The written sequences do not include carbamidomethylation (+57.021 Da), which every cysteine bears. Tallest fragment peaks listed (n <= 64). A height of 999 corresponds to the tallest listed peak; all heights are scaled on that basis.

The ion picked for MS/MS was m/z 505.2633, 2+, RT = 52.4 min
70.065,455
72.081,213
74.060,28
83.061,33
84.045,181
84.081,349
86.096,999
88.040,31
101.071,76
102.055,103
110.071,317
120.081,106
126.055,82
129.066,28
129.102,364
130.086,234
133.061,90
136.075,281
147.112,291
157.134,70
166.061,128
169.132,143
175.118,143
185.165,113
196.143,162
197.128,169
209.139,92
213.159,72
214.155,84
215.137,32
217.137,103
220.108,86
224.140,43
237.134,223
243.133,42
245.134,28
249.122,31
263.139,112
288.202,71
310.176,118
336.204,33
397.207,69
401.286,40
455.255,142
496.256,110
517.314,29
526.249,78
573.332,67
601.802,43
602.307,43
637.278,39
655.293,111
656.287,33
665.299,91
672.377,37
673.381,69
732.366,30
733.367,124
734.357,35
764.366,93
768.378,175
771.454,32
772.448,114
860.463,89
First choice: QLLEESYK
Certainty: secure
Also possible: none
Mods: none; Calculated monoisotopic mass: 1008.5128 Da; Intensity explained: 46%; Bonds covered: 6 of 7; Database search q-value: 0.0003; Protein match: SPTA (MEDL_68691, A0A8S3VPY6); Protein's organism: Mytilus edulis; Neutral mass: 1008.512 Da
Peak assignments:
- imm(E-H2O), 84.045
- imm(K-NH3), 84.081
- imm(L/I), 86.096
- a1, 101.071
- imm(E), 102.055
- y1-H2O, 129.102
- y1-NH3, 130.086
- imm(Y), 136.075
- y1, 147.112
- a2, 214.155
- b2-H2O, 224.140
- y2, 310.176
- y3, 397.207
- prec-H2O(2+), 496.256
- y4, 526.249
- y5-H2O, 637.278
- y5, 655.293
- y6, 768.378

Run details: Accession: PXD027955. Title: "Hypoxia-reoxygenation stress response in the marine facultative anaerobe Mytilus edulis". Derived from Mytilus edulis. Sample conditions: material: digestive gland mitochondria; extract: phosphoprotein enrichment; treatment: normoxic control. Proteolytic enzyme: trypsin. Which instrument? Q Exactive.